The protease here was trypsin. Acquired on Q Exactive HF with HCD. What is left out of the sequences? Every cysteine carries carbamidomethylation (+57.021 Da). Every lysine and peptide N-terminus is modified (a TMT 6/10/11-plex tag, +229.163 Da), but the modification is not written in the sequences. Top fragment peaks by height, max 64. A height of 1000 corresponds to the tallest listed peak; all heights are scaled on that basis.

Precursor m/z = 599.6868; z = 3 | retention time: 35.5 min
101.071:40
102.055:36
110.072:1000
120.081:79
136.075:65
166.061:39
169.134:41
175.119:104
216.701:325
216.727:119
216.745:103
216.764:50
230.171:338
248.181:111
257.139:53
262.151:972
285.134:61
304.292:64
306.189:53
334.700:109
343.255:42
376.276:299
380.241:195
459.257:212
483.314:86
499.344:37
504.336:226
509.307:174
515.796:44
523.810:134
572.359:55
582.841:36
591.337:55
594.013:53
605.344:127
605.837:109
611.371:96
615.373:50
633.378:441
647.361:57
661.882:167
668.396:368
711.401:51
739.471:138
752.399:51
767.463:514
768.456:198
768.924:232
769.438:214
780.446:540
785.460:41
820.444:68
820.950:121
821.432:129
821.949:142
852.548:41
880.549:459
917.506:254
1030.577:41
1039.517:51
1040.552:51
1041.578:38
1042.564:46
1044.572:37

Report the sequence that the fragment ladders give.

For precursor m/z 599.6868 and charge 3+: neutral mass 1796.039 Da.

The y series goes from the C-terminus, and its starting value is water plus a proton (19.018):
y1 376.276: +357.258 = K(+229.16)
y2 504.336: +128.060 = Q
y3 633.378: +129.042 = E
y4 780.446: +147.068 = F
y5 917.506: +137.060 = H
How far from the last y ion to MH+? 879.54 = unidentified residues

Starting from a proton (1.007), the b series reads from the N-terminus:
b? 483.314: +482.307 = possibly P + R, after taking off the terminal +229.16
b? 611.371: +128.057 = Q
b? 668.396: +57.025 = G
b? 767.463: +99.067 = V
b? 880.549: +113.086 = L/I

Sequence with mass gaps: (482.307 Da)QGVLHFEQK. Any L could be I.

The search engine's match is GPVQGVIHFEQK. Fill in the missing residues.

[TMT6plex]-GPV weighs 482.306, for the gap of 482.307.
Total: 1796.035 Da calculated, 1796.039 Da from the precursor.

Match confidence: very strong
Peak labels:
mz,ion
101.071,Imm-Q
102.055,Imm-E
110.072,Imm-H
120.081,Imm-F
230.171,tag ion
257.139,internal-HF-CO
285.134,internal-HF
376.276,y1+
459.257,y5++
483.314,b3+
504.336,y2+
509.307,b8++
515.796,y6++
582.841,b9++
594.013,precursor-NH3+++
611.371,b4+
615.373,y3-H2O+
633.378,y3+
647.361,b10++
668.396,b5+
739.471,a6+
767.463,b6+
780.446,y4+
852.548,a7+
880.549,b7+
917.506,y5+